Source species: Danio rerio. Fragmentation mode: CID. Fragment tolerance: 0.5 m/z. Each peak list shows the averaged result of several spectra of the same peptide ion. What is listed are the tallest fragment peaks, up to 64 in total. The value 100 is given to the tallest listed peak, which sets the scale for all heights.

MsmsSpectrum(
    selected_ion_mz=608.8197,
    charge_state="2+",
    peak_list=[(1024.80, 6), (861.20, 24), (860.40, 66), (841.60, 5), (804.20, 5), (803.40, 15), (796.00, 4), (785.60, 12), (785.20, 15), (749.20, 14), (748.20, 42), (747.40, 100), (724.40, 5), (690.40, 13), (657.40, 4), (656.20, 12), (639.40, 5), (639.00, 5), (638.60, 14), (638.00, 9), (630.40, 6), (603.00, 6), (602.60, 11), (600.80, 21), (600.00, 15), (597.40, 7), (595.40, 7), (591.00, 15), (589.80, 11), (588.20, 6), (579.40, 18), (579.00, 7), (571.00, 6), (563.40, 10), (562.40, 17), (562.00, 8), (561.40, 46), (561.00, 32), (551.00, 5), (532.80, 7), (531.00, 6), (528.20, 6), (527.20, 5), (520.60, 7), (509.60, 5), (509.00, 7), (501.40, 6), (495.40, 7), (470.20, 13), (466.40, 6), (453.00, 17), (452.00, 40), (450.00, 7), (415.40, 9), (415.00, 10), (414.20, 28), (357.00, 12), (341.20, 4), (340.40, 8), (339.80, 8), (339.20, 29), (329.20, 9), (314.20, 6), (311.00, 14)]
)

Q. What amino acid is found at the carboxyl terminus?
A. R, that is, arginine.

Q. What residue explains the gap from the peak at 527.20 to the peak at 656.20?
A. A gap of 129.00 fits glutamate (E), residue mass 129.04.

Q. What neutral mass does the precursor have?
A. Using (m/z − 1.00728) × 2, the mass is 1215.625 Da.

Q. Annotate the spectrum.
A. [(329.20, "a(4)"), (339.20, "b(4)-H2O"), (357.00, "b(4)"), (414.20, "y(4)"), (470.20, "b(5)"), (527.20, "b(6)"), (561.40, "y(5)"), (600.00, "precursor-H2O^2+"), (656.20, "b(7)"), (690.40, "y(6)"), (747.40, "y(7)"), (785.20, "b(8)-H2O"), (803.40, "b(8)"), (860.40, "y(8)")]

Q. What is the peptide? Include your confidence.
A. EAGVLGEFPAAR [firm]

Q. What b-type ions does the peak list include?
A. b4, b5, b6, b7 and b8.

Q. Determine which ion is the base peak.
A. m/z 747.40, ion y(7), the last 7 residues (GEFPAAR), charge 1+.